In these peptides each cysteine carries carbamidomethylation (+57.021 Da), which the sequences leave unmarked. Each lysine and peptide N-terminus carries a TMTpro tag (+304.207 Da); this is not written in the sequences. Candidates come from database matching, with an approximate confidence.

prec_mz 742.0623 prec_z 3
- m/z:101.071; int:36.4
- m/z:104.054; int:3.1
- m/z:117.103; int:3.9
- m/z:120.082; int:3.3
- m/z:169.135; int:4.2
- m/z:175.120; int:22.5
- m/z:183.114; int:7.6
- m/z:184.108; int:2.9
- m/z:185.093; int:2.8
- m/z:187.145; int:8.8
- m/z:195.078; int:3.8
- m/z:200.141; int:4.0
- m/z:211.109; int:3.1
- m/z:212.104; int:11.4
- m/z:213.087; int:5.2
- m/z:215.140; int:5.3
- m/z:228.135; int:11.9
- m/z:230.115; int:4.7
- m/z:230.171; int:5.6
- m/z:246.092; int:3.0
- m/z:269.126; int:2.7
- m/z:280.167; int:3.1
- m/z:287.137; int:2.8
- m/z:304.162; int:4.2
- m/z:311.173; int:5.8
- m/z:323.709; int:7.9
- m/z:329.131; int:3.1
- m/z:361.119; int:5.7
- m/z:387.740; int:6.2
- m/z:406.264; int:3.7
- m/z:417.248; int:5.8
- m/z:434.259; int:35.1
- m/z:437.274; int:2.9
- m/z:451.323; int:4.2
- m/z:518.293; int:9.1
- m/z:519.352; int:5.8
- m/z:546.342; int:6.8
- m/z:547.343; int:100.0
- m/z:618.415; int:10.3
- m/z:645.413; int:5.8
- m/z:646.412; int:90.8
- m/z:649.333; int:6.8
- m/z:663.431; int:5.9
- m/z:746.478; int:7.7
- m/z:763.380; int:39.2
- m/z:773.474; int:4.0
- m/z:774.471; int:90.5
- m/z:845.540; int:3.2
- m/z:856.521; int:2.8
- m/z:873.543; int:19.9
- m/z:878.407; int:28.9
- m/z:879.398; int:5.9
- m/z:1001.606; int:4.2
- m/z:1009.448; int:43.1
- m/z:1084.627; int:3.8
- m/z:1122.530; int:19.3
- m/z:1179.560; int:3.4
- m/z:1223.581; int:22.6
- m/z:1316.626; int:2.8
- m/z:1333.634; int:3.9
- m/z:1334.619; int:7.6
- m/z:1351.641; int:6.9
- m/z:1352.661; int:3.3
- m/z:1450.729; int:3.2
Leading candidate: ELVQVQTLMDNMTLER - 99%
Theoretical neutral mass: 2223.1564 Da
Mass error: +3.9 ppm
Intensity explained: 85%
Cleavages seen: 15 of 15
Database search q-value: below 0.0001
Protein: Early endosome antigen 1 (Eea1, Q8BL66)
Protein's organism: Mus musculus
Measured neutral mass: 2223.165 Da
Explained peaks:
175.120  y1
304.162  y2
417.248  y3
518.293  y4
649.333  y5
763.380  y6
878.407  y7
1009.448  y8
1122.530  y9
1223.581  y10
1351.641  y11
434.259  b1
547.343  b2
646.412  b3
774.471  b4
873.543  b5
1001.606  b6
287.137  y2-NH3
1333.634  y11-H2O
1334.619  y11-NH3
856.521  b5-NH3
1084.627  b7-H2O
406.264  a1
519.352  a2
618.415  a3
746.478  a4
845.540  a5
187.145  internal TL-CO
200.141  internal VQ-CO
212.104  internal QT-H2O
215.140  internal TL
228.135  internal VQ
230.115  internal QT
246.092  internal NM
361.119  internal MDN
101.071  imm. Q
104.054  imm. M

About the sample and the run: Origin (species): Mus musculus. The sample: material: medial prefrontal cortex. Protein digestion was performed with trypsin. Mass spectrometer: Orbitrap Fusion Lumos.